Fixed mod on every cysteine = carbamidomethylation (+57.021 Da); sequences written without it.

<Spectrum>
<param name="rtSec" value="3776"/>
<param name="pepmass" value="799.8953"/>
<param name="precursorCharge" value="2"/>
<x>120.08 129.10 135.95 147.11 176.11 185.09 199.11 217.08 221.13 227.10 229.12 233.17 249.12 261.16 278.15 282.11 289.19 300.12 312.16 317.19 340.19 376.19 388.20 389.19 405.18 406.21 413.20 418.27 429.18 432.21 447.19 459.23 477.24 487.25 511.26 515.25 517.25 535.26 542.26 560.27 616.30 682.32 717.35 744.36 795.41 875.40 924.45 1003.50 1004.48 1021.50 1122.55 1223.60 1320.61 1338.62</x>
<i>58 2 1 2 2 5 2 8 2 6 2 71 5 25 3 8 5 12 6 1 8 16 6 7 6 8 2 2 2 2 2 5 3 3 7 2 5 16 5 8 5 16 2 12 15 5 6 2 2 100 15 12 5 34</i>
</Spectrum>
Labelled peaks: 147.11 (y1+), 278.15 (y2+), 406.21 (y3+), 535.26 (y4+), 682.32 (y5+), 795.41 (y6+), 924.45 (y7+), 1021.50 (y8+), 511.26 (y8++), 1122.55 (y9+), 1223.60 (y10+), 1338.62 (y11+), 261.16 (b2+), 376.19 (b3+), 477.24 (b4+), 129.10 (y1-H2O+), 388.20 (y3-H2O+), 389.19 (y3-NH3+), 517.25 (y4-H2O+), 1003.50 (y8-H2O+), 1004.48 (y8-NH3+), 1320.61 (y11-H2O+), 717.35 (y12-H2O++), 459.23 (b4-H2O+), 560.27 (b5-H2O+), 233.17 (a2+), 199.11 (TP internal), 217.08 (DT internal), 227.10 (PE internal), 229.12 (ID internal), 340.19 (PEL internal), 405.18 (FEQ internal), 487.25 (PELF internal), 616.30 (PELFE internal), 744.36 (PELFEQ internal), 120.08 (immonium F)
Suggested sequence: FIDTTPELFEQMK
Estimated probability: 99%
Mods: none
Chemical formula: C73H111N15O23S
Monoisotopic mass: 1597.7698 Da
Error: +3.9 ppm
Backbone bonds with an ion: 11 of 12
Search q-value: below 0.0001
Taxon: Brucella abortus

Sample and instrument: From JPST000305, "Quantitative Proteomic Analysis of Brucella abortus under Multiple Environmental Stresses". Organism: Brucella abortus. Sample details: strain: 104-M; material: cells. Protease for the digest: trypsin. The mass spectrometer used for acquisition was Q Exactive.